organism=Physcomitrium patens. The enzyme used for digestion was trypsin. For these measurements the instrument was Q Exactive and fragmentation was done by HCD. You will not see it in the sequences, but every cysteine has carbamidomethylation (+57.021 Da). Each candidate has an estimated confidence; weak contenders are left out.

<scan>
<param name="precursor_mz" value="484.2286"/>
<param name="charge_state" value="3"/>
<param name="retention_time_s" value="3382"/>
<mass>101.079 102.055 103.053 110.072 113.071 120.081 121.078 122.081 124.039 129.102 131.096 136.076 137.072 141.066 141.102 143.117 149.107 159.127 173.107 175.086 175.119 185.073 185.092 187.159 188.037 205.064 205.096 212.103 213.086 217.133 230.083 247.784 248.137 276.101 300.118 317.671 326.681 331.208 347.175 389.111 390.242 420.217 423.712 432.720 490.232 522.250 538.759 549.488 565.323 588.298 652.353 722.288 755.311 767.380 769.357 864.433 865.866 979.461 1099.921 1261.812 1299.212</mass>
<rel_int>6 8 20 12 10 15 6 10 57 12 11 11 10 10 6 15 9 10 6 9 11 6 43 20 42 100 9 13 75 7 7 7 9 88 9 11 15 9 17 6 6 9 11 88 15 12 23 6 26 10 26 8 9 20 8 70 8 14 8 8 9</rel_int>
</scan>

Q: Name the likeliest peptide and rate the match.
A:
- GM(ox)AVPDPDSPHGVR 99%

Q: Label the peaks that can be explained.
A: 110.072 (Imm-H) | 141.066 (b2-CH4SO+) | 175.119 (y1+) | 185.092 (int SP) | 205.064 (b2+) | 212.103 (b3-CH4SO+) | 213.086 (int PD) | 276.101 (b3+) | 300.118 (int PDS) | 317.671 (y6-H2O++) | 326.681 (y6++) | 331.208 (y3+) | 423.712 (y8-H2O++) | 432.720 (y8++) | 490.232 (y9++) | 538.759 (y10++) | 565.323 (y5+) | 588.298 (y11++) | 652.353 (y6+) | 767.380 (y7+) | 864.433 (y8+) | 979.461 (y9+)

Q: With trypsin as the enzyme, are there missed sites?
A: Missed sites: 0.